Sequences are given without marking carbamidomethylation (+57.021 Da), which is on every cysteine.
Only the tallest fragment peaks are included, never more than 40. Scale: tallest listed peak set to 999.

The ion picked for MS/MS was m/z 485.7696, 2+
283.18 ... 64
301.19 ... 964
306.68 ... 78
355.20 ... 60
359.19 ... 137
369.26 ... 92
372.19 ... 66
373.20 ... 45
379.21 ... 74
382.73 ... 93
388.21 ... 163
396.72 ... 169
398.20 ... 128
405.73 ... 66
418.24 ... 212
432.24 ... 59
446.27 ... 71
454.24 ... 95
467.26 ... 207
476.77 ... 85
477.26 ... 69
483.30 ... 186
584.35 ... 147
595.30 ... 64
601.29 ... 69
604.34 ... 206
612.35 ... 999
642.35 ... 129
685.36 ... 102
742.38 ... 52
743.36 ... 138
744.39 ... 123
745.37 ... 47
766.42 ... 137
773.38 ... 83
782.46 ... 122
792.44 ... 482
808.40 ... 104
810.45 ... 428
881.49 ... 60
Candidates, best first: {"RIVNEPTAA": "good", "RLVNEPTAA": "speculative"}
Mods: none
Theoretical neutral mass: 969.5243 Da
Explained intensity: 49%
Cleavages seen: 6 of 8
Precursor neutral mass: 969.525 Da
What each peak is (best match): b5 at 612.35; b7-H2O at 792.44; b7 at 810.45; b4 at 483.30; b7-H2O++ at 396.72; a5 at 584.35; y4 at 359.19; a7 at 782.46; b3 at 369.26; precursor-H2O++ at 476.77; b5++ at 306.68; precursor-NH3++ at 477.26; b7++ at 405.73; b6++ at 355.20; b8 at 881.49; b8-H2O++ at 432.24

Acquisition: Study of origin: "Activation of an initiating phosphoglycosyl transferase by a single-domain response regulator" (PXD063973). The sample was prepared from Myxococcus xanthus DK 1622. Sample details: strain: DK1622 background; material: cells. Protease for the digest: trypsin. Peptides were fragmented with HCD and the spectra were recorded on Orbitrap Exploris 480.